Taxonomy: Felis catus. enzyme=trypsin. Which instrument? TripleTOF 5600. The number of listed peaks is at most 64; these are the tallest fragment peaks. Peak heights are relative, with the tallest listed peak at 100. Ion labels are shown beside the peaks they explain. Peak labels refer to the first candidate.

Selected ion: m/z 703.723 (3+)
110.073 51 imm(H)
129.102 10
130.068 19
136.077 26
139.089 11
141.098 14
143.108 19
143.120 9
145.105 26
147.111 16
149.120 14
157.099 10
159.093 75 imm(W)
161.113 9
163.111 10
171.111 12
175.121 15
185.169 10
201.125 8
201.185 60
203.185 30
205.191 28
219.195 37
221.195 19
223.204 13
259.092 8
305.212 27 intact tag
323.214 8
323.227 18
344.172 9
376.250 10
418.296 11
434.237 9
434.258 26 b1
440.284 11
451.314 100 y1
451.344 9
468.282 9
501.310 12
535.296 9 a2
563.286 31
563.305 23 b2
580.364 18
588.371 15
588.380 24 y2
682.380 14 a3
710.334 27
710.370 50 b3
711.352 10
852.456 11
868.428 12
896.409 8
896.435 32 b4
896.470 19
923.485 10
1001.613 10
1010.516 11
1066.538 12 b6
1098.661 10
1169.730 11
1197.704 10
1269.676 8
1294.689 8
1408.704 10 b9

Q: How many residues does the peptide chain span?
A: Length: 12 residues.

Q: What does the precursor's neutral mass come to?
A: The calculation (m/z − 1.00728) × 3 returns 2108.147 Da.

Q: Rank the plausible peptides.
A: [+304.2054]-EEFWLGLDNLHK[+304.2054]
Probability correct: 99%
Also possible: none